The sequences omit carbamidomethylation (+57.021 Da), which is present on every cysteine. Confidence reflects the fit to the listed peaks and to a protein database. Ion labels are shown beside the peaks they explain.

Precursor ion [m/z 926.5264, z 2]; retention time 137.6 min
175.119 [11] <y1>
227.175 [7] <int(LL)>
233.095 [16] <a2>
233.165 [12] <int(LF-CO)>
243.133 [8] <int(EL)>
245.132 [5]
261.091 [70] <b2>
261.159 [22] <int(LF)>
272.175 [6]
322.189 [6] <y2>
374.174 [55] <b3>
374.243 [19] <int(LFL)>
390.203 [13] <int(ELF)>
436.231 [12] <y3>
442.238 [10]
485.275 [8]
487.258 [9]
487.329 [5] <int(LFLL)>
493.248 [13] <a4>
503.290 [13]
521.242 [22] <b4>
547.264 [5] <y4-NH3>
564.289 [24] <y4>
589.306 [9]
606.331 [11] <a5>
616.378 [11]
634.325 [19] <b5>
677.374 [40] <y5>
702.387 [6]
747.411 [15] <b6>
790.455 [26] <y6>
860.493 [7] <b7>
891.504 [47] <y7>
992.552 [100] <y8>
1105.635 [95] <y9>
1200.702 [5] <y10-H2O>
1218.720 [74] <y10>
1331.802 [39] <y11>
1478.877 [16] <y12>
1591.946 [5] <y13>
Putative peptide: MELFLLLTTILQNFR (confidence 0.99)
Modifications: none | Elemental formula: C87H142N20O22S | Theoretical neutral mass: 1851.0328 Da | Mass error: +2.9 ppm | Bond coverage: 13 of 14 | Precursor neutral mass: 1851.038 Da

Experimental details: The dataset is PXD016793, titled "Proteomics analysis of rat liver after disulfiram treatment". The sample comes from Rattus norvegicus. Experimental condition: strain: Sprague-Dawley; material: liver; treatment: disulfiram; dose: 100 mg/kg body weight; medium: standard diet; time: 12 weeks. Digested with trypsin. These are HCD spectra acquired on Q Exactive.